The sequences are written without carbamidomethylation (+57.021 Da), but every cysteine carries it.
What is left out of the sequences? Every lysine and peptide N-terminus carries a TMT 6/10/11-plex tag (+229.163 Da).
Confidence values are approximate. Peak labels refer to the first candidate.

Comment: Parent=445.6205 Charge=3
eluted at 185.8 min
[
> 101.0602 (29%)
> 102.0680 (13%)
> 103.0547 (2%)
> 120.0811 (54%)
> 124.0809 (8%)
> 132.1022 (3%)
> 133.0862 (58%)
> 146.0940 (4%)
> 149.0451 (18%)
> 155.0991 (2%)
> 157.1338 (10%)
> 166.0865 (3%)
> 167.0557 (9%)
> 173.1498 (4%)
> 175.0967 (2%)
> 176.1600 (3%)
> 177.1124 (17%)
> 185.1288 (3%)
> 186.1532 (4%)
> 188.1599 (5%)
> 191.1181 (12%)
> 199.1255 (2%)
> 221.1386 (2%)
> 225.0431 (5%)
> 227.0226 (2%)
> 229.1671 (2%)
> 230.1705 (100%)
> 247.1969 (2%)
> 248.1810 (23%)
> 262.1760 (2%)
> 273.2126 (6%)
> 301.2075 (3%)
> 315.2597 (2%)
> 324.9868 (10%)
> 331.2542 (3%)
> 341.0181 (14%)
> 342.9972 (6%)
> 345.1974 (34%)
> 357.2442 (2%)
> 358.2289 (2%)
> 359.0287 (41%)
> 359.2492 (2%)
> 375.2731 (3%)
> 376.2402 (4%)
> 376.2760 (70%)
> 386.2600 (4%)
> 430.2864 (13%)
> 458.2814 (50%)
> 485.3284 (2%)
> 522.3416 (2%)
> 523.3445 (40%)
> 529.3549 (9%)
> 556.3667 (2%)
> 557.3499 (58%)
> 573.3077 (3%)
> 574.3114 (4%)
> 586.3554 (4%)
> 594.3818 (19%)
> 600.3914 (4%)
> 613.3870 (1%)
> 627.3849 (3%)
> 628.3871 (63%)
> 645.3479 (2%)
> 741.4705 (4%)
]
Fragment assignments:
376.2760  y1 +K
523.3445  y2 +F
262.1760  y2(2+)
594.3818  y3 +A
345.1974  b1 +D
458.2814  b2 +L
557.3499  b3 +V
628.3871  b4 +A
741.4705  b5 +I
359.2492  y1-NH3
430.2864  a2
529.3549  a3
600.3914  a4
157.1338  int. AI-CO
185.1288  int. AI
120.0811  immonium F
230.1705  cleaved tag
What it could be:
1. DLVAIAFK [99%]
PTMs: only the fixed ones
Chemical formula: C58[13C]8H109N11[15N]2O15
Calculated monoisotopic mass: 1333.8375 Da
Precursor mass error: +1.6 ppm
Explained intensity: 60%
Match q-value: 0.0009
Observed mass: 1333.840 Da

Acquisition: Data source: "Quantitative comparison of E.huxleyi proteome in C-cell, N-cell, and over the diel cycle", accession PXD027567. Sample origin: Emiliania huxleyi. Peptides were generated by digestion with trypsin. Setup: Q Exactive HF, HCD.